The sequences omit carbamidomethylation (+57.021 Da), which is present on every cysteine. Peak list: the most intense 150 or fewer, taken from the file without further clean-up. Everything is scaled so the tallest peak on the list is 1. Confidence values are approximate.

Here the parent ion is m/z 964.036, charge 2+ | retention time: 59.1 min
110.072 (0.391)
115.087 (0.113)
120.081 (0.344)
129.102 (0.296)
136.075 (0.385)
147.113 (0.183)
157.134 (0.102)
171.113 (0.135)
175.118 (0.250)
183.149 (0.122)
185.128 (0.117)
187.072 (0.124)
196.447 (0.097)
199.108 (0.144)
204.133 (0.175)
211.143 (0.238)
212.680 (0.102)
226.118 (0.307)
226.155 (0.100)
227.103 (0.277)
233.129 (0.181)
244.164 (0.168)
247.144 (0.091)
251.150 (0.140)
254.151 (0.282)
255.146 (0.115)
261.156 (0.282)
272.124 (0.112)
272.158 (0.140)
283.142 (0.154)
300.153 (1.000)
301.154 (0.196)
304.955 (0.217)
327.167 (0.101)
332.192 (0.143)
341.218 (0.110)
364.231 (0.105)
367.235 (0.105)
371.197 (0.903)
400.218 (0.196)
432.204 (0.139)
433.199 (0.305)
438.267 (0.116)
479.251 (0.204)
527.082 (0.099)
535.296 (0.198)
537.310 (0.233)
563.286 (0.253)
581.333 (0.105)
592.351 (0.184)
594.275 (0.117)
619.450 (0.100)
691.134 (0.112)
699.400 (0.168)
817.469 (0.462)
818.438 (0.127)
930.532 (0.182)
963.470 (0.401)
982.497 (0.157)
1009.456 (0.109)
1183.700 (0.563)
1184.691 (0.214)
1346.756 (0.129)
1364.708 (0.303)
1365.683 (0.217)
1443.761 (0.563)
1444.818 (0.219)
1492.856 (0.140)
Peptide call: DALALPYPGVLPQGPPPPK
Confidence: near certain
Theoretical neutral mass: 1926.0615 Da
Bond coverage: 12 of 18
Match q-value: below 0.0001
Protein: Ribonuclease PH (rph, P9WGZ7)
Residues: 237-255
Order not fixed by the main ion series: D1-A2, L5-P6, P8-V10, P12-Q13, G14-P15
Fragment annotation: 147.11 [y1]; 244.16 [y2]; 341.22 [y3]; 438.27 [y4]; 592.35 [y6]; 817.47 [y8]; 930.53 [y9]; 1183.70 [y12]; 1346.76 [y13]; 187.07 [b2]; 300.15 [b3]; 371.20 [b4]; 581.33 [b6]; 129.10 [y1-H2O]; 226.16 [y2-H2O]; 535.30 [y11-NH3++]; 272.16 [a3]; 254.15 [PGV internal]; 283.14 [PQG internal]; 367.24 [PGVL internal]; 136.08 [imm(Y)]; 301.15 [b3 isotope]
Probable co-eluting peptide: KGDVYPIGDGFALDFAGGK (2+, m/z 963.98): 204.13 [y2]; 261.16 [y3]; 332.19 [y4]; 400.22 [b4]; 563.29 [b5]; 982.50 [y10]

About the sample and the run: Sample from Mycobacterium tuberculosis. Experimental condition: material: cells; medium: Middlebrook 7H9 with OADC; extract: whole-cell lysate, in-gel trypsin digest. Proteolysis: trypsin. Acquired on Q Exactive.